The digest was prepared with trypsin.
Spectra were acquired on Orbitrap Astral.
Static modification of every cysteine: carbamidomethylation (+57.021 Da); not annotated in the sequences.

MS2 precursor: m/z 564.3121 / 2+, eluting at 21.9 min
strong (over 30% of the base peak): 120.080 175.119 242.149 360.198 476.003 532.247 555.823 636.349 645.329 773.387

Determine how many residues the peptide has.
11 amino acid residues.

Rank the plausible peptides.
  AGLIQIGDGQR: very high, 99%

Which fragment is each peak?
242.149 b3 | 773.387 y7 | 532.247 y5 | 175.119 y1 | 645.329 y6 | 360.198 y3